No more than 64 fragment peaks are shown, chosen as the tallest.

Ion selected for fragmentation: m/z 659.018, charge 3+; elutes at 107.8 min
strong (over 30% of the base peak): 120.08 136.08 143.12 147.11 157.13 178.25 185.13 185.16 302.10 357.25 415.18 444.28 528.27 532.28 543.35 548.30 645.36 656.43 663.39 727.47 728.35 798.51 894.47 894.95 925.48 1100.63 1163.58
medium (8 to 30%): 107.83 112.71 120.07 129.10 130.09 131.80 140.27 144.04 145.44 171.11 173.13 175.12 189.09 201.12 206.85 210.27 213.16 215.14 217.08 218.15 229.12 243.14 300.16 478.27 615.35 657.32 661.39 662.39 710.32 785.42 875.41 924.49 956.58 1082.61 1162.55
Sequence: N[Deamidated]GELLEAFGSGTAAIVSPIK
Probability: 0.98
Mods: deamidation on N1
Monoisotopic mass: 1974.0310 Da
Matched intensity: 54%
Bond coverage: 13 of 19
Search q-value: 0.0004
Neutral mass: 1974.032 Da
Residues whose order the peaks leave open: N1-E3, E6-A7, G9-S10, G11-T12, P18-I19
Fragment ions:
147.11	y1 +K
357.25	y3 +PI
444.28	y4 +S
543.35	y5 +V
656.43	y6 +I
727.47	y7 +A
798.51	y8 +A
956.58	y10 +GT
1100.63	y12 +GS
302.10	b3 +N[Deamidated]GE
415.18	b4 +L
528.27	b5 +L
728.35	b7 +EA
875.41	b8 +F
129.10	y1-H2O
130.09	y1-NH3
615.35	y13-H2O²⁺
157.13	int. AI-CO
185.13	int. AI
185.16	int. IV-CO
213.16	int. IV
215.14	int. EL-CO
243.14	int. EL
300.16	int. GEL
120.08	Imm-F

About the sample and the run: Sample conditions: organism: Saccharomyces cerevisiae. The protease here was trypsin. For these spectra the fragmentation method was HCD.